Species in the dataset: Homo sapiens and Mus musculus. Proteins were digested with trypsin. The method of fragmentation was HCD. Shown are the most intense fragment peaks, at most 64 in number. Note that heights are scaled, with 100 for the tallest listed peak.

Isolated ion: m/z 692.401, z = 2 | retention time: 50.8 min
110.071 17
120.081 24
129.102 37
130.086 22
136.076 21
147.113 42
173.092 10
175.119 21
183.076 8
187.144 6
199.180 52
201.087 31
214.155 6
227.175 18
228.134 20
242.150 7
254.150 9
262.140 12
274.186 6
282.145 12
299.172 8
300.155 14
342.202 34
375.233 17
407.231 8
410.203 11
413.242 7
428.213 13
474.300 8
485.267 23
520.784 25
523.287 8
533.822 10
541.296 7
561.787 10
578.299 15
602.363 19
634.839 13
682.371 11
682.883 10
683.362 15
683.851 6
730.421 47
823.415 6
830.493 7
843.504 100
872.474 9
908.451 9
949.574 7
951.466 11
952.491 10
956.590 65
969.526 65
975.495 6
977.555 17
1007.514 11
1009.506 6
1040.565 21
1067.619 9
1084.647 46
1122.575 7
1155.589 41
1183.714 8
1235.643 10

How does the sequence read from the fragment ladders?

Precursor m/z = 692.401, charge = 2+, neutral mass = 1382.787 Da.

y ladder from the C-terminus, baseline water + proton = 19.018:
y1 175.119: +156.101 = R
y2 274.186: +99.067 = V
y3 375.233: +101.047 = T
y4 474.300: +99.067 = V
y5 602.363: +128.063 = Q
y6 730.421: +128.058 = Q
y7 843.504: +113.083 = L/I
y8 956.590: +113.086 = L/I
y9 1084.647: +128.057 = Q
y10 1183.714: +99.067 = V
Subtracting the last y ion from MH+: 200.08 = a mass that would fit A + E

b fragments, read from the N-terminus, starting with one proton (1.007):
b2 201.087: +200.080 = a mass that would fit A + E
b3 300.155: +99.068 = V
b4 428.213: +128.058 = Q
b5 541.296: +113.083 = L/I

So far the sequence reads [200.080]VQLLQQVTVR, with masses in place of the unread parts. Mass does not tell L from I, so L stands for either.

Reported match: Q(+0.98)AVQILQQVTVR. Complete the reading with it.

200.080: Q(+0.98)A, 200.080 by calculation
Peptide mass: 1382.788 Da (calculated).

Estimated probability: 0.99
What each peak is: 173.092 a2; 175.119 y1; 183.076 b2-H2O; 201.087 b2; 274.186 y2; 282.145 b3-H2O; 299.172 internal-AVQ; 300.155 b3; 375.233 y3; 410.203 b4-H2O; 428.213 b4; 474.300 y4; 523.287 b5-H2O; 533.822 y9-H2O++; 541.296 b5; 602.363 y5; 730.421 y6; 843.504 y7; 956.590 y8; 1067.619 y9-NH3; 1084.647 y9; 1183.714 y10